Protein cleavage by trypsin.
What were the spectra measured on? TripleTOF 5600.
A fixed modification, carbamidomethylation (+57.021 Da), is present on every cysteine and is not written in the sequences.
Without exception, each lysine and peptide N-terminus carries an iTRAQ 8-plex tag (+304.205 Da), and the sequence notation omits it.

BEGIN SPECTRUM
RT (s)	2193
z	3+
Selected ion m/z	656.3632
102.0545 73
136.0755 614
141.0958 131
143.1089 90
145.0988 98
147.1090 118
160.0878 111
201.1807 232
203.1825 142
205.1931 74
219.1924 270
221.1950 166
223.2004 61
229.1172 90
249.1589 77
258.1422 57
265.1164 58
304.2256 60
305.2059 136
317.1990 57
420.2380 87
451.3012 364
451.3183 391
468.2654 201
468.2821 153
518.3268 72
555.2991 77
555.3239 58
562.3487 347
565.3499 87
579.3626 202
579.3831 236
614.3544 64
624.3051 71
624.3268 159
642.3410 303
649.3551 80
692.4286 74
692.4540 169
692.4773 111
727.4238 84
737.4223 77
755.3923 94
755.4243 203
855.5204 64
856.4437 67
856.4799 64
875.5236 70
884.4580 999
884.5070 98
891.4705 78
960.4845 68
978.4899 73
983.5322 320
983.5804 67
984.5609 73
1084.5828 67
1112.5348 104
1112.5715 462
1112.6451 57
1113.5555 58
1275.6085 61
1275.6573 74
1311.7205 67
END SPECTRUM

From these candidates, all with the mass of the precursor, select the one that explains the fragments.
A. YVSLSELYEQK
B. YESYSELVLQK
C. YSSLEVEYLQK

Candidate C. Match counts for b and y ions: 5 for A, 5 for B and 13 for C.

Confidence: 0.99
Assigned peaks:
y1: 451.3183
y2: 579.3831
y3: 692.4540
y4: 855.5204
y5: 984.5609
b1: 468.2821
b2: 555.2991
b3: 642.3410
b4: 755.4243
b5: 884.4580
b6: 983.5322
b7: 1112.5715
b8: 1275.6573
y2-17: 562.3487
b3-18: 624.3268
b4-18: 737.4223
a3: 614.3544
a4: 727.4238
a7: 1084.5828
EV internal: 229.1172
imm. E: 102.0545
imm. Y: 136.0755